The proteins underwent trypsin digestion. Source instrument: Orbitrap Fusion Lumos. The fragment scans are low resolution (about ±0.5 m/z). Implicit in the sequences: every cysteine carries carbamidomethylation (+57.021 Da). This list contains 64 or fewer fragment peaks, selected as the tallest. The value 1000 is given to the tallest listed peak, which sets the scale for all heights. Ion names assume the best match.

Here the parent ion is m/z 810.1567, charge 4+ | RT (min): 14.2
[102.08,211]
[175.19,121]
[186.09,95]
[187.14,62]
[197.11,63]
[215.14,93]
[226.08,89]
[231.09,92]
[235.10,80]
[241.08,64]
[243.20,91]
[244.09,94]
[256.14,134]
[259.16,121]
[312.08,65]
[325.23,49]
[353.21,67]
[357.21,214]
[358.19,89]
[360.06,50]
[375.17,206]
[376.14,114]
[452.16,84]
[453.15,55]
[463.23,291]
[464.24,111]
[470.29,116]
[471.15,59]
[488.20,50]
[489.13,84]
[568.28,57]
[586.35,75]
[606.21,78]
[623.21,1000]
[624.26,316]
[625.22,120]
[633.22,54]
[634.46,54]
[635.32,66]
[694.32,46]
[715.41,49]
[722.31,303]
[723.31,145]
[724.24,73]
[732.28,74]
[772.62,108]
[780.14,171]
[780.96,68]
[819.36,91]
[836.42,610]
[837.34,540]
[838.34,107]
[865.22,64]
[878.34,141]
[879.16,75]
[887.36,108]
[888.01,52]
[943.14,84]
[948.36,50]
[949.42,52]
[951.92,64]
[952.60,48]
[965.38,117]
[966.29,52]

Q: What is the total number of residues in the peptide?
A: 28 residues.

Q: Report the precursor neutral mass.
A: Taking the proton mass 1.00728 off the m/z and then multiplying by 4 gives 3236.598 Da.

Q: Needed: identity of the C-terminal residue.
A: R, that is, arginine.

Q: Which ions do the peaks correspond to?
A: y5 = 623.21, y7 or b15²⁺ = 836.42, y5 iso1 = 624.26, y6 = 722.31, y4 = 463.23, b4-H2O = 357.21, b4 = 375.17, b14²⁺ = 780.14, y6 iso1 = 723.31, b3-H2O = 256.14, y1 = 175.19, y8 = 965.38, b5-H2O = 470.29, y3 = 376.14, y4 iso1 = 464.24, b16²⁺ = 887.36, y2-H2O = 244.09, y7-NH3 = 819.36, y5-NH3 = 606.21, y5²⁺ = 312.08, y8 iso1 = 966.29, y8-NH3 = 948.36, b5 = 488.20, b13²⁺ = 715.41

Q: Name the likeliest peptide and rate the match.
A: SSVTLPHIIRPVEEITEEELENVCSNSR
Assignment confidence: near certain
Next best: none